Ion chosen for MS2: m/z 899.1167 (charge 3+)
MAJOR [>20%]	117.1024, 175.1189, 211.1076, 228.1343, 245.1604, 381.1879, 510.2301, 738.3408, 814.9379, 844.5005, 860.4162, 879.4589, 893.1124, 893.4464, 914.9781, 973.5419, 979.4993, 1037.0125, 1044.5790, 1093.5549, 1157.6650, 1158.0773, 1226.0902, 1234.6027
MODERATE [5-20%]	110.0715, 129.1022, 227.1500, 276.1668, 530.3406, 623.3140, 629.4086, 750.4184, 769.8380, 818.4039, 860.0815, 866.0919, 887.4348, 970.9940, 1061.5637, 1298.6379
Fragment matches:
ion	m/z
H immonium	110.0715
y1	175.1189
b2-NH3	211.1076
b2	228.1343
b3	381.1879
b4	510.2301
y4	530.3406
b5	623.3140
y5	629.4086
b6	738.3408
y13++	750.4184
b13++	769.8380
y14++	814.9379
y7	844.5005
y22+++	866.0919
y15++	879.4589
parent-H2O+++	893.1124
parent-NH3+++	893.4464
y16++	914.9781
y17-NH3++	970.9940
y8	973.5419
y17++	979.4993
y18++	1037.0125
y9	1044.5790
y19++	1093.5549
y10	1157.6650
y20++	1158.0773
y21-NH3++	1226.0902
y21++	1234.6027
y22++	1298.6379
Possible identities:
1) VQH[Oxidation]ELDEAEERADIAESQVNKLR - strong
PTMs: oxidation on H3; Mass error: +2.7 ppm; Intensity explained: 85%; Backbone bonds with an ion: 17 of 22; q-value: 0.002; Precursor neutral mass: 2694.328 Da; Order not fixed by the main ion series: R11-D13, S17-Q18, N20-L22

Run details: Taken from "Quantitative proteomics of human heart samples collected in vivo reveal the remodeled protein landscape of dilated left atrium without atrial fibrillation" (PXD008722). Sample: Homo sapiens. The sample: material: right atrium biopsy; clinical group: mitral valve regurgitation; fraction: 7. Peptides were generated by digestion with trypsin. The instrument was Q Exactive, and the fragmentation method was HCD.